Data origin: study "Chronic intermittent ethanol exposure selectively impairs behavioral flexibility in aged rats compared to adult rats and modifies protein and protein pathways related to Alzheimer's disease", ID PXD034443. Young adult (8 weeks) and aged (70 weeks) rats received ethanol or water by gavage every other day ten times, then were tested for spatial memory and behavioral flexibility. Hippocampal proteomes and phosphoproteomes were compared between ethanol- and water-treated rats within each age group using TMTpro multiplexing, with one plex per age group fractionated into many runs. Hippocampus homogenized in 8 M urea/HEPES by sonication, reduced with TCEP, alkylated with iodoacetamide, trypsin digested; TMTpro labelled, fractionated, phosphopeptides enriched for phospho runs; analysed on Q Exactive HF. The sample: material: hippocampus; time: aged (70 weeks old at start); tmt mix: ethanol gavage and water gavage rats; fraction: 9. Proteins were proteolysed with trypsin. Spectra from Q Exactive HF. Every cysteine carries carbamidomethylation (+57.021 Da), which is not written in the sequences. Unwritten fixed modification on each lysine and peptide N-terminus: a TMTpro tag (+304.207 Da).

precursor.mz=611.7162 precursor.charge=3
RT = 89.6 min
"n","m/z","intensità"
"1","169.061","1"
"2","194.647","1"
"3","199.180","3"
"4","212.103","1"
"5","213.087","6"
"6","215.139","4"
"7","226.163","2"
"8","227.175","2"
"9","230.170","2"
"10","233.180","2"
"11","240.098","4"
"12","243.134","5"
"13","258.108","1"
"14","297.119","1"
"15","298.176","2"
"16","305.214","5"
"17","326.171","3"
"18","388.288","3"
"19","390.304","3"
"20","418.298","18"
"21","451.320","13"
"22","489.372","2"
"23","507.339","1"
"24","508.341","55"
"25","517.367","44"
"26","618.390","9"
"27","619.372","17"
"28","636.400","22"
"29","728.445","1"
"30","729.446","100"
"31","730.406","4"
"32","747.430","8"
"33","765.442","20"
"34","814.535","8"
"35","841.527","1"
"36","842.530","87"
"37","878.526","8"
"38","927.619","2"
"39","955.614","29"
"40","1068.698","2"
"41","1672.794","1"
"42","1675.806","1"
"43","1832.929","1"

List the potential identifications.
IVPN(deam)ILLEQGK (prob. 98%)

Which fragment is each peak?
451.320 y1; 226.163 y1++; 508.341 y2; 636.400 y3; 765.442 y4; 878.526 y5; 418.298 b1; 517.367 b2; 729.446 b4; 842.530 b5; 955.614 b6; 1068.698 b7; 618.390 y3-H2O; 619.372 y3-NH3; 747.430 y4-H2O; 390.304 a1; 489.372 a2; 814.535 a5; 927.619 a6; 199.180 int(IL-CO); 213.087 int(PN(deam)); 215.139 int(LE-CO); 227.175 int(IL); 240.098 int(EQ-H2O); 243.134 int(LE); 258.108 int(EQ); 326.171 int(PN(deam)I); 305.214 tag ion